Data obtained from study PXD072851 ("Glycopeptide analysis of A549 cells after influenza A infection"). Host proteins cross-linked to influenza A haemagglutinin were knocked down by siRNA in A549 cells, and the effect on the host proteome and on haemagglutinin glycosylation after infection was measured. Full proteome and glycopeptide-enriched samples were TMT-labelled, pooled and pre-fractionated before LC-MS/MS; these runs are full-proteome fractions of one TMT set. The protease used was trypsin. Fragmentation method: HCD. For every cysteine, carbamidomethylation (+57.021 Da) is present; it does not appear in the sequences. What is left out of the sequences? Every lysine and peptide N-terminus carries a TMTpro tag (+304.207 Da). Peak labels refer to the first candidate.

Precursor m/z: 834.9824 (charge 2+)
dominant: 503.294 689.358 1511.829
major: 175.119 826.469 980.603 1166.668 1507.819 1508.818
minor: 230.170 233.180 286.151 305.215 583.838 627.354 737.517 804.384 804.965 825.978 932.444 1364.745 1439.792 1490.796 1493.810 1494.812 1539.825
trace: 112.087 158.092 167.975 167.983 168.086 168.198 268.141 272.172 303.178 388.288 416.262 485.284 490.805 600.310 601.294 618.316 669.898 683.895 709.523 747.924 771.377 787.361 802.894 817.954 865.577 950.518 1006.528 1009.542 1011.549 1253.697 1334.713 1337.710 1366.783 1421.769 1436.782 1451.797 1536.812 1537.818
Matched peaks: 112.087 (immonium R-NH3), 158.092 (y1-NH3), 175.119 (y1), 286.151 (y2-NH3), 303.178 (y2), 305.215 (tag ion), 416.262 (y3), 485.284 (y4-H2O), 503.294 (y4), 583.838 (b5^2+), 600.310 (y5-H2O), 601.294 (y5-NH3), 618.316 (y5), 627.354 (b6^2+), 683.895 (b7^2+), 689.358 (y6), 709.523 (a1), 737.517 (b1), 747.924 (b8^2+), 787.361 (y7-NH3), 804.384 (y7), 825.978 (p-H2O^2+), 826.469 (p-NH3^2+), 865.577 (b2), 932.444 (y8), 980.603 (b3), 1166.668 (b5), 1253.697 (b6), 1366.783 (b7)
Assignment: KQDADSLQR
Certainty: very high, 99%
Elemental formula: C58[13C]14H123N17[15N]4O23; Explained intensity: 54%; Backbone bonds with an ion: 8 of 8; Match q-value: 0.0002; Protein's organism: Homo sapiens